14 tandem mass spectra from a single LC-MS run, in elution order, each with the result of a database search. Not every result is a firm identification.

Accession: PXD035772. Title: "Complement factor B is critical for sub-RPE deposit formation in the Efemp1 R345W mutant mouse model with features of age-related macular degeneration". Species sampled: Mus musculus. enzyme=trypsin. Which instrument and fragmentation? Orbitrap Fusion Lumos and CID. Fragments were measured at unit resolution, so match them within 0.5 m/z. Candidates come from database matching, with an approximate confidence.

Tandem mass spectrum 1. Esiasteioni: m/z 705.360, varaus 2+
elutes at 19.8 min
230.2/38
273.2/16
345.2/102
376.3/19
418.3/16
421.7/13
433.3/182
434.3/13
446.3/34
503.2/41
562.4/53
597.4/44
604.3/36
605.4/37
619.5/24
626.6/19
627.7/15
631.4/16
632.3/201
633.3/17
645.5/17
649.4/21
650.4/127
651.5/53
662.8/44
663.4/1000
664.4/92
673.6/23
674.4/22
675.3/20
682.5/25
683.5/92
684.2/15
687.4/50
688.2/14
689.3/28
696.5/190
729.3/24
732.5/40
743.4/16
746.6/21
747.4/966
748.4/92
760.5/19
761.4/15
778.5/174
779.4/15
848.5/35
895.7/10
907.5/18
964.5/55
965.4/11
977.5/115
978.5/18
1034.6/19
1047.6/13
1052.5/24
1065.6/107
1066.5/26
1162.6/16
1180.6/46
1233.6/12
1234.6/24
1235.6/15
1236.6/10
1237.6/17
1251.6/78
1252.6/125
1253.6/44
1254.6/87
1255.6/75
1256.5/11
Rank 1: (tmt)-DTGEN(deam)TEGK(tmt)
Chance of being right: 0.99
Close rivals: none
Modified residues: a TMT 6/10/11-plex tag on the N-terminus, deamidation on N5 and a TMT 6/10/11-plex tag on K9; Elemental formula: C52[13C]8H98N12[15N]2O24
Identified fragments: {"b1": 345.2, "y1": 376.3, "y2": 433.3, "y2 isotope": 434.3, "b2": 446.3, "b3": 503.2, "y3": 562.4, "a4": 604.3, "b4": 632.3, "b4 isotope": 633.3, "y4": 663.4, "y4 isotope": 664.4, "parent-H2O++": 696.5, "b5-H2O": 729.3, "b5": 747.4, "b5 isotope": 748.4, "y5": 778.5, "y5 isotope": 779.4, "b6": 848.5, "y7": 964.5, "y7 isotope": 965.4, "b7": 977.5, "b7 isotope": 978.5, "y8": 1065.6, "y8 isotope": 1066.5}

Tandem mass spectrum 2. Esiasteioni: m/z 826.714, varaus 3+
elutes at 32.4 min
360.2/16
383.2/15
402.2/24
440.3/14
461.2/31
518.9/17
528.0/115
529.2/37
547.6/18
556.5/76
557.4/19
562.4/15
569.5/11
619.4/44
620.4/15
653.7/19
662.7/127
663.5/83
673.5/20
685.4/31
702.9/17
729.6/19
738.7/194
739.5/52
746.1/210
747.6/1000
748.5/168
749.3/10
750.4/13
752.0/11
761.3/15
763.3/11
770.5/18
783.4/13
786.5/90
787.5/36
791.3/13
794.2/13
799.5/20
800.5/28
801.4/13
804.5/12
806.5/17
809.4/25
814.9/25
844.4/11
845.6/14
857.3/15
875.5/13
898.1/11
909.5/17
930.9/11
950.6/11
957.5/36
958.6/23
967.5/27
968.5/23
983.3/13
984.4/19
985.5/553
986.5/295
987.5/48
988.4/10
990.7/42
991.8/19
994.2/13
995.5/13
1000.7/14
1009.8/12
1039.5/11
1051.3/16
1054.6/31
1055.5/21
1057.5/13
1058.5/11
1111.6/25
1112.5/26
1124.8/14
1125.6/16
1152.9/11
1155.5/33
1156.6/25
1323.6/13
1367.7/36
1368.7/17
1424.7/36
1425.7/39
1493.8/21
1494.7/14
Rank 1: (tmt)-GDPGEDGQP(ox)GPDGPP(ox)GPAGTTGQR
Chance of being right: 0.70
Close rivals: none
Identified fragments: {"b2": 402.2, "y4": 461.2, "y11++": 528.0, "y6": 619.4, "y6 isotope": 620.4, "y14++": 662.7, "b5": 685.4, "y16-H2O++": 738.7, "y16++": 747.6, "b6": 800.5, "b6 isotope": 801.4, "y10": 957.5, "y10 isotope": 958.6, "b8-H2O": 967.5, "b8": 985.5, "b8 isotope": 986.5, "y21++": 990.7, "y11": 1054.6, "y11 isotope": 1055.5, "y12": 1111.6, "b10": 1155.5, "b10 isotope": 1156.6, "b12": 1367.7, "b12 isotope": 1368.7, "b13": 1424.7, "b13 isotope": 1425.7, "y16": 1493.8, "y16 isotope": 1494.7}

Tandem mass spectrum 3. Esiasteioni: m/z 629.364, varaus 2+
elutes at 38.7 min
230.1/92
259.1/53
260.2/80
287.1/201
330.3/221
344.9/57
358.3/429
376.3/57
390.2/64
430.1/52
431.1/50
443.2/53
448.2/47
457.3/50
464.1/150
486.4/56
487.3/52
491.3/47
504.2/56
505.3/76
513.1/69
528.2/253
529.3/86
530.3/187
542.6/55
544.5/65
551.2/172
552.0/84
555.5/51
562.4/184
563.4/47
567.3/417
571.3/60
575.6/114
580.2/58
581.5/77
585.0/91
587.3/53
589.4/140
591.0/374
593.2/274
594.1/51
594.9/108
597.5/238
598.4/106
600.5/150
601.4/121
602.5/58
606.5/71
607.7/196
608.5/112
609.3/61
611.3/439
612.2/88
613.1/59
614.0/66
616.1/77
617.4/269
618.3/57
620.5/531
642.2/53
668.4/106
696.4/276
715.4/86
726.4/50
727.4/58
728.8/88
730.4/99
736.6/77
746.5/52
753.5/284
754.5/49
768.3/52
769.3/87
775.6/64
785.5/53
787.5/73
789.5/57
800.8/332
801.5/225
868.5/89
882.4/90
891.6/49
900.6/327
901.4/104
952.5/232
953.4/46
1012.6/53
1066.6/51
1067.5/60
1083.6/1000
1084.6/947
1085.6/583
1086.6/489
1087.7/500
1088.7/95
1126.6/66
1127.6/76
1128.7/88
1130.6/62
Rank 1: (tmt)-GAP(ox)GSP(ox)GPK(tmt)
Chance of being right: 0.70
Close rivals: none
Identified fragments: {"a1": 259.1, "b1": 287.1, "a2": 330.3, "b2": 358.3, "y1": 376.3, "a3": 443.2, "b4": 528.2, "b4 isotope": 529.3, "y3": 530.3, "a5": 587.3, "parent-H2O++": 620.5, "y5": 730.4, "b7": 785.5, "y6": 787.5, "b8": 882.4, "y7": 900.6, "y7 isotope": 901.4}

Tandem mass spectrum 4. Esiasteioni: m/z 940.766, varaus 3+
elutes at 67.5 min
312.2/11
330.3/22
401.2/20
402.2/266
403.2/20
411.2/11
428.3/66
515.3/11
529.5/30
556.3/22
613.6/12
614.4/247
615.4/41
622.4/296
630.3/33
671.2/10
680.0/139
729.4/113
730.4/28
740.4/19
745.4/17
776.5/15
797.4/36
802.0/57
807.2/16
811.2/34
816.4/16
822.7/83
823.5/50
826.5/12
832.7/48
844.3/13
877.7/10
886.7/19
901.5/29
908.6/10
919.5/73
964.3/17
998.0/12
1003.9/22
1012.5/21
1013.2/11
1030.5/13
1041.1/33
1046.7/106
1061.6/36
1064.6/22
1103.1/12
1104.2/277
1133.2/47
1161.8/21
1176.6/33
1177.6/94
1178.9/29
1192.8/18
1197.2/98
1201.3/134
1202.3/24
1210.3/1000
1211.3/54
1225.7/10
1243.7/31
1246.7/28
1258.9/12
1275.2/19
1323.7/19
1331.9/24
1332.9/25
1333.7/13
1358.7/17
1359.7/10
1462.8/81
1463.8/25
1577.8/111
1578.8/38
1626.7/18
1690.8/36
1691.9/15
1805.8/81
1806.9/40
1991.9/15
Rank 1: no peptide assigned

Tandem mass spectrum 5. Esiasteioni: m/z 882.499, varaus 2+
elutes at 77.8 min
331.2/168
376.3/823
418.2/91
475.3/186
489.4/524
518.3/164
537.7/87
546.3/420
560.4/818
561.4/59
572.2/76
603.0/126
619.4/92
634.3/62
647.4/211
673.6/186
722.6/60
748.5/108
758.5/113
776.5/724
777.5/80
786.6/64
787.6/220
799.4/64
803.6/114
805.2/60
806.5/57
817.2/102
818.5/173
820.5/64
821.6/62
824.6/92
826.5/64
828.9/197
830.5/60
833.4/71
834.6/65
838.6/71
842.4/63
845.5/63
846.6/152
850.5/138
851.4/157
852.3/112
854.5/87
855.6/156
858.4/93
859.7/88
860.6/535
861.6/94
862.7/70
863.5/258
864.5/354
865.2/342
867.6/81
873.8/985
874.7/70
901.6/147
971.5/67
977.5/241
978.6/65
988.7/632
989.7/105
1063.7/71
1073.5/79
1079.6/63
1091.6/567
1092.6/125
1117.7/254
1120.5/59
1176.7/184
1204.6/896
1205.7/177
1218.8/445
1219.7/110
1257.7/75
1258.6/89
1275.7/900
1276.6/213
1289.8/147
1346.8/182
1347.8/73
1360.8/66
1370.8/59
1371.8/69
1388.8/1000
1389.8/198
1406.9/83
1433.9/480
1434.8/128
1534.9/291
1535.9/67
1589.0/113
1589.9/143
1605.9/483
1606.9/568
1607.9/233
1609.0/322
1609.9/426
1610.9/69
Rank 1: (tmt)-TSGATESNNIAIK(tmt)
Chance of being right: 0.99
Close rivals: none
Modified residues: a TMT 6/10/11-plex tag on the N-terminus and a TMT 6/10/11-plex tag on K13; Elemental formula: C69[13C]8H132N18[15N]2O26; Specificity: one end was not made by the enzyme
Identified fragments: {"b1": 331.2, "y1": 376.3, "b2": 418.2, "b3": 475.3, "y2": 489.4, "a4": 518.3, "b4": 546.3, "y3": 560.4, "y3 isotope": 561.4, "a5": 619.4, "b5": 647.4, "y4": 673.6, "a6": 748.5, "b6-H2O": 758.5, "b6": 776.5, "b6 isotope": 777.5, "y5": 787.6, "b7-H2O": 845.5, "b7": 863.5, "parent-H2O++": 873.8, "y6": 901.6, "b8": 977.5, "b8 isotope": 978.6, "y7": 988.7, "y7 isotope": 989.7, "a9": 1063.7, "b9-H2O": 1073.5, "b9": 1091.6, "b9 isotope": 1092.6, "y8": 1117.7, "a10": 1176.7, "b10": 1204.6, "b10 isotope": 1205.7, "y9": 1218.8, "y9 isotope": 1219.7, "b11-H2O": 1257.7, "b11-NH3": 1258.6, "b11": 1275.7, "b11 isotope": 1276.6, "y10": 1289.8, "y11": 1346.8, "y11 isotope": 1347.8, "a12": 1360.8, "b12-H2O": 1370.8, "b12-NH3": 1371.8, "b12": 1388.8, "b12 isotope": 1389.8, "y12": 1433.9, "y12 isotope": 1434.8}

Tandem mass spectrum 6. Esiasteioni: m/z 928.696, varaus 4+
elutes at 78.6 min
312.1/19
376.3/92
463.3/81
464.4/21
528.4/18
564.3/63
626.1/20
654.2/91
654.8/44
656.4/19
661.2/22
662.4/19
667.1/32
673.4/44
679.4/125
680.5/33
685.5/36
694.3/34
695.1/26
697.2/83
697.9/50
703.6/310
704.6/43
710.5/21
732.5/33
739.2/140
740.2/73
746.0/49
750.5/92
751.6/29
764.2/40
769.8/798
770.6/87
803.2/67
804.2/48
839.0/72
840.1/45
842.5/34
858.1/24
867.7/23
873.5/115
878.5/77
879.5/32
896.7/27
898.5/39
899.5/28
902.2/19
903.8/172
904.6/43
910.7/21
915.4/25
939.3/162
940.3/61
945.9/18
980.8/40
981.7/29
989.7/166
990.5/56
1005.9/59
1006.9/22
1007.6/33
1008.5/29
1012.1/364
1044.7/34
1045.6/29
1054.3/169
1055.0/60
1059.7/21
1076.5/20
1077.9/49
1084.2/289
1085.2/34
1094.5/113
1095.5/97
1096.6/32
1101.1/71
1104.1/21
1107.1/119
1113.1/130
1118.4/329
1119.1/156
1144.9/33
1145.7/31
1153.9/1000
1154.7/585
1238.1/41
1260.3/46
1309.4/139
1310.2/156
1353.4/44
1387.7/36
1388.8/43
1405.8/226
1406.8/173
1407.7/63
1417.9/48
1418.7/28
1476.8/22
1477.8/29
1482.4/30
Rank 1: (tmt)-ATEAAPQPHEASGEAEATEQAPDVSEQADTSK(tmt) as its M+1 isotope
Chance of being right: 0.50
Close rivals: (tmt)-ATEAAPQ(deam)PHEASGEAEATEQAPDVSEQADTSK(tmt) (prob. 0.25)
Identified fragments (top candidate): {"y1": 376.3, "y2": 463.3, "y2 isotope": 464.4, "y3": 564.3, "b5": 673.4, "y4": 679.4, "y4 isotope": 680.5, "y11++": 703.6, "y5-H2O": 732.5, "b13++ or y12++": 739.2, "y5": 750.5, "y5 isotope": 751.6, "y6": 878.5, "y6 isotope": 879.5, "b7": 898.5, "b7 isotope": 899.5, "b16++": 903.8, "b17++": 939.3, "b18++": 989.7, "y7": 1007.6, "b19++": 1054.3, "y8": 1094.5, "y8 isotope": 1095.5, "y19++ or b20++": 1118.4, "b21++": 1153.9, "b24++": 1309.4, "y11-H2O": 1387.7, "y11": 1405.8, "y11 isotope": 1406.8}

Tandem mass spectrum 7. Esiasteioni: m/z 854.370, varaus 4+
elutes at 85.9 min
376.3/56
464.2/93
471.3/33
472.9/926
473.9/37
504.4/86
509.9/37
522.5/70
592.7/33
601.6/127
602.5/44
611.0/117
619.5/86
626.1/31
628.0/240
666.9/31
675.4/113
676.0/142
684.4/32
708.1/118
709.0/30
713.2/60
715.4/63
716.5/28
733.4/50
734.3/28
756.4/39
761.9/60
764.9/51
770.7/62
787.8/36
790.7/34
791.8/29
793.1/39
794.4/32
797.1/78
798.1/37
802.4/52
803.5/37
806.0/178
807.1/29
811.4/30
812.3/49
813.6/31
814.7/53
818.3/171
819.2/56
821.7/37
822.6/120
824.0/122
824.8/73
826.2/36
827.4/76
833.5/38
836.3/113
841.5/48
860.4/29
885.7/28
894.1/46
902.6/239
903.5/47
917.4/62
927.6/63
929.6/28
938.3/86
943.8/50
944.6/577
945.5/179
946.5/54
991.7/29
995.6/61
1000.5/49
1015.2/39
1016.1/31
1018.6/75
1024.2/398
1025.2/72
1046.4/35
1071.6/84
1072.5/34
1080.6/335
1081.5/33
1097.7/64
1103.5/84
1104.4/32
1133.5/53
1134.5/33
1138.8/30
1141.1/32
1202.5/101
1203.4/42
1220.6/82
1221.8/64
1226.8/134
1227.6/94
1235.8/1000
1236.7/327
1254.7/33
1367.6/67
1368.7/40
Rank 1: (tmt)-DQQNSDTDSFGDAC(cam)DNC(cam)PNVPNNDQK(tmt) as its M+1 isotope
Chance of being right: 0.95
Close rivals: none
Modified residues: a TMT 6/10/11-plex tag on the N-terminus, carbamidomethylation on C14, carbamidomethylation on C17 and a TMT 6/10/11-plex tag on K26; Elemental formula: C130[13C]8H211N39[15N]2O56S2
Identified fragments: {"y1": 376.3, "y6++": 472.9, "y2": 504.4, "b3 or y3-H2O": 601.6, "b9++": 611.0, "y3": 619.5, "y9++": 628.0, "y10++": 708.1, "y4": 733.4, "y4 isotope": 734.3, "b5": 802.4, "b13++": 806.0, "y12++": 822.6, "y13++": 902.6, "b6": 917.4, "y14++": 938.3, "y6": 944.6, "y6 isotope": 945.5, "y15++": 995.6, "b7": 1018.6, "y16++": 1024.2, "b17-H2O++": 1071.6, "b17++": 1080.6, "y17++": 1097.7, "b8": 1133.5, "b8 isotope": 1134.5, "b9-H2O": 1202.5, "b9-H2O isotope": 1203.4, "b9": 1220.6, "b9 isotope": 1221.8, "b20-H2O++": 1226.8, "b20++": 1235.8, "y9": 1254.7, "b10": 1367.6, "b10 isotope": 1368.7}

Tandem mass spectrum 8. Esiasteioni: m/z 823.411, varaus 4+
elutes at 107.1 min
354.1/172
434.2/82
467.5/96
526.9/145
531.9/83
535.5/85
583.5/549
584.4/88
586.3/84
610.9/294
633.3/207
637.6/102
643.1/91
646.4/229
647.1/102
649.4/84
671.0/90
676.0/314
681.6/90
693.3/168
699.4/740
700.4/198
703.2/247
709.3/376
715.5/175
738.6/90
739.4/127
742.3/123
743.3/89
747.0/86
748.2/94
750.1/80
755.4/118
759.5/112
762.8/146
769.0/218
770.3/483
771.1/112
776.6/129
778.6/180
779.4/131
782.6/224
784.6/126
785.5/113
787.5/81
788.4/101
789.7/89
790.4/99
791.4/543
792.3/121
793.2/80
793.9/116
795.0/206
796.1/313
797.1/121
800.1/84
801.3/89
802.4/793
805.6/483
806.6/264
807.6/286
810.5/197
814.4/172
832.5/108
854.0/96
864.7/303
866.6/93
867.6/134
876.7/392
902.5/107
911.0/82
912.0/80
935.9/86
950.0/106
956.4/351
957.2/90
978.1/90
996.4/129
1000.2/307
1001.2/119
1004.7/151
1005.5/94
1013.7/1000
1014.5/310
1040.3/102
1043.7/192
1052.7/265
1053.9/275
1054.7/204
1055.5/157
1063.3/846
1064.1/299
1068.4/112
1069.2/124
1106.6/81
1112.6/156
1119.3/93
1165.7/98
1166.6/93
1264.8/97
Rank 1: (tmt)-EQVLPAGQIVNC(cam)DC(cam)NAAGTQGNAC(cam)RK(tmt) as its M+1 isotope
Chance of being right: 0.98
Close rivals: none
Modified residues: a TMT 6/10/11-plex tag on the N-terminus, carbamidomethylation on C12, carbamidomethylation on C14, carbamidomethylation on C24 and a TMT 6/10/11-plex tag on K26; Elemental formula: C128[13C]8H227N41[15N]2O45S3
Identified fragments: {"b3": 586.3, "y16+++": 676.0, "b4": 699.4, "b4 isotope": 700.4, "y17+++": 709.3, "y22+++": 864.7, "b6": 867.6, "y14++": 876.7, "y15++": 956.4, "b16++": 1000.2, "y16++": 1013.7, "b8": 1052.7, "y17++": 1063.3, "b9": 1165.7, "b10": 1264.8}

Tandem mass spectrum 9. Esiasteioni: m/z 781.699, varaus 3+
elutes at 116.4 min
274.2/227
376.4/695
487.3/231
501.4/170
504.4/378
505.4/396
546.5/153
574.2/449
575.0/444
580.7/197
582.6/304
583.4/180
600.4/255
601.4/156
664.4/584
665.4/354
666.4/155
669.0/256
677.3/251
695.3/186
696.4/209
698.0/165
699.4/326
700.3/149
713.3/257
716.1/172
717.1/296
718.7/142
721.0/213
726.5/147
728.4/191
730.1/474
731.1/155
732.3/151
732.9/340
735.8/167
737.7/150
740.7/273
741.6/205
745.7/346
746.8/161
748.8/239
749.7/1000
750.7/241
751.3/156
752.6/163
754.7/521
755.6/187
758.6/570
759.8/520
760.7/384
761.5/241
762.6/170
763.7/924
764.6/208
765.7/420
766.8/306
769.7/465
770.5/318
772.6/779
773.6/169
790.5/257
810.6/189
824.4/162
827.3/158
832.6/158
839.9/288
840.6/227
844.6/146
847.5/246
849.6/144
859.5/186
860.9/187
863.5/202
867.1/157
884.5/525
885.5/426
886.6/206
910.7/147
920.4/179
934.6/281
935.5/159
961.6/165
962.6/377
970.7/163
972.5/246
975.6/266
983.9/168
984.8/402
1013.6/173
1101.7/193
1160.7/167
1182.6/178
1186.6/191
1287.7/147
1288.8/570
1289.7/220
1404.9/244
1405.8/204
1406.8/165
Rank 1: (tmt)-EC(cam)GTLGSTM(ox)FEGYC(cam)QK(tmt) as its M+1 isotope
Chance of being right: 0.99
Close rivals: none
Modified residues: a TMT 6/10/11-plex tag on the N-terminus, carbamidomethylation on C2, oxidation on M9, carbamidomethylation on C14 and a TMT 6/10/11-plex tag on K16; Elemental formula: C93[13C]8H158N22[15N]2O33S3
Identified fragments: {"y1": 376.4, "y2-NH3": 487.3, "y2": 504.4, "y3": 664.4, "b4": 677.3, "b11-H2O++": 721.0, "b11++": 730.1, "b12++": 758.6, "b5": 790.5, "y4": 827.3, "b13++": 839.9, "b6": 847.5, "y5": 884.5, "b7": 934.6, "b7 isotope": 935.5, "y6": 1013.6, "y7": 1160.7, "b9": 1182.6}

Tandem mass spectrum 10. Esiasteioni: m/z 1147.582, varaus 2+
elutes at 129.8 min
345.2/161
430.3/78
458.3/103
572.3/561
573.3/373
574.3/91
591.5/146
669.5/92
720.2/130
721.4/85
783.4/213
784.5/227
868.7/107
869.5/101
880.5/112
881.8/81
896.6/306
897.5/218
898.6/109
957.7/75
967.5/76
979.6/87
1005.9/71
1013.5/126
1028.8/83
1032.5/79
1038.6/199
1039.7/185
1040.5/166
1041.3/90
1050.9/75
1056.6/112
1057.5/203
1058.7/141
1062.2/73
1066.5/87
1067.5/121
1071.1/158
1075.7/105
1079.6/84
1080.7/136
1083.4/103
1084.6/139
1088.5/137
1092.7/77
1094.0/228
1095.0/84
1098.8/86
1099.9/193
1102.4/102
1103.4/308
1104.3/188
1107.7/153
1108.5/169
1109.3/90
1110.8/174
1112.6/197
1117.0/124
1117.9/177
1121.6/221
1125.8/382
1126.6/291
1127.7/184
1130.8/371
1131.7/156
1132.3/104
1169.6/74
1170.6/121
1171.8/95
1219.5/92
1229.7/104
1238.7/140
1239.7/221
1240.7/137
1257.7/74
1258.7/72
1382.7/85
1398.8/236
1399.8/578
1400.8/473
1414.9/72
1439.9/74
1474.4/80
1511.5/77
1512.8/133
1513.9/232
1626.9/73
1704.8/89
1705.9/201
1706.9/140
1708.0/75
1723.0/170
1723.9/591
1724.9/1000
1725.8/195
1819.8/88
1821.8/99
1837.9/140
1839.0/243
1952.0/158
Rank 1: (tmt)-DLNPNIC(cam)LSGTC(cam)ENTK(tmt)
Chance of being right: 0.99
Close rivals: none
Modified residues: a TMT 6/10/11-plex tag on the N-terminus, carbamidomethylation on C7, carbamidomethylation on C12 and a TMT 6/10/11-plex tag on K16; Elemental formula: C89[13C]8H162N24[15N]2O33S2; Specificity: one end was not made by the enzyme
Identified fragments: {"b1": 345.2, "a2": 430.3, "b2": 458.3, "b3": 572.3, "y3": 591.5, "b4": 669.5, "b5": 783.4, "a6": 868.7, "y5": 880.5, "b6": 896.6, "b6 isotope": 897.5, "y7 or b7-H2O": 1038.6, "b7": 1056.6, "y8-H2O": 1107.7, "y8-NH3": 1108.5, "y8-NH3 isotope": 1109.3, "y8": 1125.8, "y8 isotope": 1126.6, "b8": 1169.6, "y9": 1238.7, "b9-NH3": 1239.7, "b9-NH3 isotope": 1240.7, "y10": 1398.8, "b11": 1414.9, "y13-H2O": 1704.8, "y13-NH3": 1705.9, "y13-NH3 isotope": 1706.9, "y13": 1723.0, "y14-NH3": 1819.8}

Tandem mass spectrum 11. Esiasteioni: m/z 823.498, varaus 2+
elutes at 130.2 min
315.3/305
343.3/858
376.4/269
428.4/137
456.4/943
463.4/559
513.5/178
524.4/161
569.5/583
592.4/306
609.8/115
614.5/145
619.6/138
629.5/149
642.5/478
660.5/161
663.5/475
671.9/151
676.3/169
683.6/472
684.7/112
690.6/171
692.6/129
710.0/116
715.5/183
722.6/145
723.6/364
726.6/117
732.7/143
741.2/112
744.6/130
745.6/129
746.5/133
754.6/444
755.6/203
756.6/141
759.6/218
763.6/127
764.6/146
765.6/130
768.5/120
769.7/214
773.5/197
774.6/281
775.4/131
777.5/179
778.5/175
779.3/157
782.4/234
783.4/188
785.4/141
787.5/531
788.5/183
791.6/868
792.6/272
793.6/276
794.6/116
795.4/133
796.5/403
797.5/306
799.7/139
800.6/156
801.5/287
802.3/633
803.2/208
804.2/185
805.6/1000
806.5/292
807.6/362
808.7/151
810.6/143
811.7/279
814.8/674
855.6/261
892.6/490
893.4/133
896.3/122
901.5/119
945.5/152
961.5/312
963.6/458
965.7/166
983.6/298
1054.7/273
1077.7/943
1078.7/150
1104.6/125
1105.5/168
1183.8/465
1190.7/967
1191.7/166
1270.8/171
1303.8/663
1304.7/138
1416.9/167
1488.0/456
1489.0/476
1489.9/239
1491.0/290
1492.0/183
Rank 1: (tmt)-LILNATQAESK(tmt)
Chance of being right: 0.99
Close rivals: none
Modified residues: a TMT 6/10/11-plex tag on the N-terminus and a TMT 6/10/11-plex tag on K11; Elemental formula: C67[13C]8H130N16[15N]2O22; Specificity: one end was not made by the enzyme
Identified fragments: {"a1": 315.3, "b1": 343.3, "y1": 376.4, "a2": 428.4, "b2": 456.4, "y2": 463.4, "b3": 569.5, "y3": 592.4, "y4": 663.5, "b4": 683.6, "b4 isotope": 684.7, "a5": 726.6, "b5": 754.6, "b5 isotope": 755.6, "y5-H2O": 773.5, "y5": 791.6, "y5 isotope": 792.6, "parent-H2O++": 814.8, "b6": 855.6, "y6": 892.6, "y6 isotope": 893.4, "y7": 963.6, "b7-H2O": 965.7, "b7": 983.6, "b8": 1054.7, "y8": 1077.7, "y8 isotope": 1078.7, "b9": 1183.8, "y9": 1190.7, "y9 isotope": 1191.7, "b10": 1270.8, "y10": 1303.8, "y10 isotope": 1304.7}

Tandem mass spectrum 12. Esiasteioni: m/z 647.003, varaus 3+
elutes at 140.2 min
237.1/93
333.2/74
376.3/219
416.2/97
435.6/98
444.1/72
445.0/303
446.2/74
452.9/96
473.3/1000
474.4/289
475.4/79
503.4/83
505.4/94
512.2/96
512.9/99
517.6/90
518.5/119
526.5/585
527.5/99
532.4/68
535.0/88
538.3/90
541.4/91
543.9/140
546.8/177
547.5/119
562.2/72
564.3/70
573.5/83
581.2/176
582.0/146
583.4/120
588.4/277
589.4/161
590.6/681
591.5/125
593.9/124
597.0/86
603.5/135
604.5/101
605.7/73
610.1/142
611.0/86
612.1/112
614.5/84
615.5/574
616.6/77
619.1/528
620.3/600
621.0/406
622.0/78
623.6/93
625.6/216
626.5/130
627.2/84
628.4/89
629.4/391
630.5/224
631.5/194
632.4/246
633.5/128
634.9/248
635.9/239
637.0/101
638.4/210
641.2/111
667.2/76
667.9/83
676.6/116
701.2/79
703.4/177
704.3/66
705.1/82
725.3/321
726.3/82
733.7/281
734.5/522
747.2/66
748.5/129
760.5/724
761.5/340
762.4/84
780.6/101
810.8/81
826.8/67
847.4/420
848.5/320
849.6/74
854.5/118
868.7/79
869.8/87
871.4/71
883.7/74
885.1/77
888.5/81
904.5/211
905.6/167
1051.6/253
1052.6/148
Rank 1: (tmt)-QW(kyn)ADIGFQGDDPK(tmt)
Chance of being right: 0.75
Close rivals: none
Identified fragments: {"y1": 376.3, "y6++": 445.0, "b6++": 452.9, "y2": 473.3, "y2 isotope": 474.4, "y7++": 518.5, "b7++": 526.5, "y8++": 546.8, "y3": 588.4, "b8++": 590.6, "y9++": 603.5, "b9++": 619.1, "parent-H2O+++": 641.2, "b10++": 676.6, "y4": 703.4, "y4 isotope": 704.3, "y5": 760.5, "y5 isotope": 761.5, "b5": 847.4, "y6": 888.5, "b6": 904.5, "b7": 1051.6, "b7 isotope": 1052.6}

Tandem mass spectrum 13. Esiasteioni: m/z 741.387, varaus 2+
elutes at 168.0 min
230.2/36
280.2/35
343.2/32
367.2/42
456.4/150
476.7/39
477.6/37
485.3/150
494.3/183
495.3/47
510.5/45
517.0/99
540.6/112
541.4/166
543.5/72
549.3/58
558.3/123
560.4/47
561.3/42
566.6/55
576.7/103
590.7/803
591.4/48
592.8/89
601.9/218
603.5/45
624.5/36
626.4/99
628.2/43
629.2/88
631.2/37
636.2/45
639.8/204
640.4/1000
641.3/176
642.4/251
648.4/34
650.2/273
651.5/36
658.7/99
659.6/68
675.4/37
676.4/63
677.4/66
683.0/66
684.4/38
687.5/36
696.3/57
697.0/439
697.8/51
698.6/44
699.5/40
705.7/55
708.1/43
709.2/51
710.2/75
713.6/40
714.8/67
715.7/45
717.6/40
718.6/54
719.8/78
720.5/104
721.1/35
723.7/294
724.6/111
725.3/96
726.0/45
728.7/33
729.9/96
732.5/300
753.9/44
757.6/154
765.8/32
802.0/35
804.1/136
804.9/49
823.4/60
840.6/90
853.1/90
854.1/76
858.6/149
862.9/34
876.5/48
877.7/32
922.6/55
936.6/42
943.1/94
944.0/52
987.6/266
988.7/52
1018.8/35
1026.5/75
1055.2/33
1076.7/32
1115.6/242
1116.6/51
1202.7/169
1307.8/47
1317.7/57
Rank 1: (tmt)-LISVDTEQSNF
Chance of being right: 0.99
Close rivals: none
Modified residues: a TMT 6/10/11-plex tag on the N-terminus; Elemental formula: C62[13C]4H105N14[15N]O23; Specificity: one end was not made by the enzyme
Identified fragments: {"y2": 280.2, "b1": 343.2, "y3": 367.2, "b2": 456.4, "y4": 495.3, "b3": 543.5, "b4-H2O": 624.5, "b4": 642.4, "y6": 725.3, "parent-H2O++": 732.5, "b5": 757.6, "y7-NH3": 823.4, "b6-H2O": 840.6, "b6": 858.6, "b7": 987.6, "b7 isotope": 988.7, "y9": 1026.5, "b8": 1115.6, "b8 isotope": 1116.6, "b9": 1202.7}

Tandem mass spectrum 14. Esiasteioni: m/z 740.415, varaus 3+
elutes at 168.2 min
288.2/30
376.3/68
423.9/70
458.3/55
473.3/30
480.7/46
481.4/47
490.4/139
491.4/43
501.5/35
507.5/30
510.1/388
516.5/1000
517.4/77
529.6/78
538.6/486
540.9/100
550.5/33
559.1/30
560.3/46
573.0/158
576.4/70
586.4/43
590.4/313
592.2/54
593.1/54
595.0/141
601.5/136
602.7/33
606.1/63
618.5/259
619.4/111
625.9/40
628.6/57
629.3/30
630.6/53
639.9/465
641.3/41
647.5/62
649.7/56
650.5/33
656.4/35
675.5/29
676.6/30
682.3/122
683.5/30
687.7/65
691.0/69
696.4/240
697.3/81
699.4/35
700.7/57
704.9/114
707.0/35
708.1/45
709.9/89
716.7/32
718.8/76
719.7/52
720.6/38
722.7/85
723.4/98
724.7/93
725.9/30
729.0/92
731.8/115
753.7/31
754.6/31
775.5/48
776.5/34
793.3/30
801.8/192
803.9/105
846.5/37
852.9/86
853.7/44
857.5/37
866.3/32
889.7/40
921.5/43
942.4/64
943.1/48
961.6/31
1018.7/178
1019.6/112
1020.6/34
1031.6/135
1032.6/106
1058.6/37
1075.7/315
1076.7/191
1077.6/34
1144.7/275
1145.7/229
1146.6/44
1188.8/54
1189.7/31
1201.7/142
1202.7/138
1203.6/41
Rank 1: (tmt)-QFAAQANAIGPW(kyn)IQNK(tmt)
Chance of being right: 0.90
Close rivals: none
Modified residues: a TMT 6/10/11-plex tag on the N-terminus, oxidation to kynurenine on W12 and a TMT 6/10/11-plex tag on K16; Elemental formula: C95[13C]8H161N25[15N]2O27
Identified fragments: {"y1": 376.3, "y2-NH3": 473.3, "y2": 490.4, "y2 isotope": 491.4, "y6++": 510.1, "b8++": 516.5, "y7++": 538.6, "b9++": 573.0, "b3": 576.4, "y8++": 595.0, "b10++": 601.5, "y3": 618.5, "y3 isotope": 619.4, "b4": 647.5, "y11++": 723.4, "b5": 775.5, "b13++": 801.8, "b6": 846.5, "y5": 921.5, "y6": 1018.7, "y6 isotope": 1019.6, "b8": 1031.6, "b8 isotope": 1032.6, "y7-NH3": 1058.6, "y7": 1075.7, "y7 isotope": 1076.7, "b9": 1144.7, "b9 isotope": 1145.7, "y8": 1188.8, "y8 isotope": 1189.7, "b10": 1201.7}